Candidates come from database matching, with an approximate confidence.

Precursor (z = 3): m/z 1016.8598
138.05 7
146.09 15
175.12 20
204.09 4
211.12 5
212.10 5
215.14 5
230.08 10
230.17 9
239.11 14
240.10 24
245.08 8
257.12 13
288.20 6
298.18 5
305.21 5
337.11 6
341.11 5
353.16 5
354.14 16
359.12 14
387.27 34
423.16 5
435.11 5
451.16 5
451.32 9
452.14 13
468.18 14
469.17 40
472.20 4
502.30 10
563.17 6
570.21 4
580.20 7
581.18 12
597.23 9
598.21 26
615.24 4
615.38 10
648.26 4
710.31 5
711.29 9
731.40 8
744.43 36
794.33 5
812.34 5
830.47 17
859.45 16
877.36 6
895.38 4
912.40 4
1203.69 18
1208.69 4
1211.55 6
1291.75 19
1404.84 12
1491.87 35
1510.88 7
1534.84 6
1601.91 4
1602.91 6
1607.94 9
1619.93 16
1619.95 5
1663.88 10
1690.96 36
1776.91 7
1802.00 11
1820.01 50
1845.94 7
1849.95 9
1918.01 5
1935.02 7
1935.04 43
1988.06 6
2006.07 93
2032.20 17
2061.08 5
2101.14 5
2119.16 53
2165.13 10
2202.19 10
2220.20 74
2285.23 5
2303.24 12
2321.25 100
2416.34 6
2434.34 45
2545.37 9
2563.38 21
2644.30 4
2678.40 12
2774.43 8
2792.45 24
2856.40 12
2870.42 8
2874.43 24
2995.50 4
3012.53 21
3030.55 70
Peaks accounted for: 175.12 y_1 +R; 288.20 y_2 +L; 387.27 y_3 +V; 502.30 y_4 +D; 615.38 y_5 +I; 744.43 y_6 +E; 859.45 y_7 +D; 1291.75 y_8 +K[+304.2071]; 1404.84 y_9 +L; 1491.87 y_10 +S; 1619.93 y_11 +Q; 1690.96 y_12 +A; 1820.01 y_13 +E; 1935.04 y_14 +D; 2006.07 y_15 +A; 2119.16 y_16 +L; 2220.20 y_17 +T; 2321.25 y_18 +T; 2434.34 y_19 +L; 2563.38 y_20 +E; 2678.40 y_21 +D; 2792.45 y_22 +N; 257.12 b_2 +QQ; 615.24 b_5 +NDE; 2874.43 b_23; 1601.91 y_11-H2O; 1602.91 y_11-NH3; 1802.00 y_13-H2O; 1918.01 y_14-NH3; 1988.06 y_15-H2O; 2101.14 y_16-H2O; 2202.19 y_17-H2O; 2303.24 y_18-H2O; 2416.34 y_19-H2O; 2545.37 y_20-H2O; 2774.43 y_22-H2O; 239.11 b_2-H2O; 240.10 b_2-NH3; 353.16 b_3-H2O; 354.14 b_3-NH3; 468.18 b_4-H2O; 469.17 b_4-NH3; 597.23 b_5-H2O; 598.21 b_5-NH3; 710.31 b_6-H2O; 711.29 b_6-NH3; 812.34 b_7-NH3; 912.40 b_8-H2O; 1211.55 b_11-H2O; 2644.30 b_21-H2O; 215.14 internal-LT; 230.08 internal-ND; 245.08 internal-DE; 341.11 internal-NDE-H2O; 359.12 internal-NDE; 472.20 internal-NDEL; 305.21 cleaved tag
Likeliest peptide: QQNDELTTLADEAQSLK[+304.2071]DEIDVLR
ID confidence: 99%
Next best: none found
Formula: C122[13C]7H215N33[15N]2O49
Calculated monoisotopic mass: 3047.5583 Da
Share of listed intensity explained: 73%
Bonds covered: 22 of 23
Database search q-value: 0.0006
Order taken from the database: none

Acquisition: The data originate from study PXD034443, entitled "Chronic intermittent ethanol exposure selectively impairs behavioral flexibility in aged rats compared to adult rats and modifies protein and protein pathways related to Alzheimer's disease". The sample originates from Rattus norvegicus. The digesting enzyme was trypsin. Data were collected on Q Exactive HF.